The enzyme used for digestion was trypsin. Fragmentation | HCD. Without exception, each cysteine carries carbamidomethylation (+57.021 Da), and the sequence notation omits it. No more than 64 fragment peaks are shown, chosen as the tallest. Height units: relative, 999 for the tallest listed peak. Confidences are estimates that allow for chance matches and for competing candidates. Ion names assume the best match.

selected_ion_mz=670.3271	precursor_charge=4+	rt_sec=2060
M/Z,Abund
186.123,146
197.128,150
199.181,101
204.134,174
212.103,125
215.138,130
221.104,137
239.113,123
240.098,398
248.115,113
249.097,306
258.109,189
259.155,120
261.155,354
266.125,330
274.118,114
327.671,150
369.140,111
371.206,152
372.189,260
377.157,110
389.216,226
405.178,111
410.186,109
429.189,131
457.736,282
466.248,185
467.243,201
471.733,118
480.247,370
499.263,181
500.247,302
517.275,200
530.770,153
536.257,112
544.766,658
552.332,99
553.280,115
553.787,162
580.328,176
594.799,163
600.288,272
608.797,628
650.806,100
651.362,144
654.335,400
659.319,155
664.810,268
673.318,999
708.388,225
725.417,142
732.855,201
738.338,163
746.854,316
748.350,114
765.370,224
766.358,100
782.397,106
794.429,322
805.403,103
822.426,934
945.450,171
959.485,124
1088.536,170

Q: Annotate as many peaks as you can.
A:
204.134 y2 +GK
261.155 y3 +G
389.216 y4 +Q
517.275 y5 +Q
654.335 y6 +H
327.671 y6²⁺
782.397 y7 +Q
945.450 y8 +Y
467.243 b3 +RFY
580.328 b4 +L
651.362 b5 +A
708.388 b6 +G
822.426 b7 +N
959.485 b8 +H
480.247 b8²⁺
1088.536 b9 +E
544.766 b9²⁺
608.797 b10²⁺ +Q
673.318 b11²⁺ +E
746.854 b12²⁺ +F
186.123 y2-H2O
371.206 y4-H2O
372.189 y4-NH3
500.247 y5-NH3
765.370 y7-NH3
805.403 b7-NH3
471.733 b8-NH3²⁺
536.257 b9-NH3²⁺
600.288 b10-NH3²⁺
664.810 b11-NH3²⁺
738.338 b12-NH3²⁺
552.332 a4
794.429 a7
240.098 int(EQ-H2O)
258.109 int(EQ)
266.125 int(QH)
405.178 int(QEF)
429.189 int(YQH)

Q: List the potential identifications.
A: RFYLAGNHEQEFLQYQHQQGGK (prob. 0.99)

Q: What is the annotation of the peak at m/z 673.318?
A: That's b11²⁺ at m/z 673.318, in other words the first 11 residues (RFYLAGNHEQE), charge 2+.

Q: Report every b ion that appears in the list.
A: b3, b4, b5, b6, b7, b8, b9, b10, b11 and b12.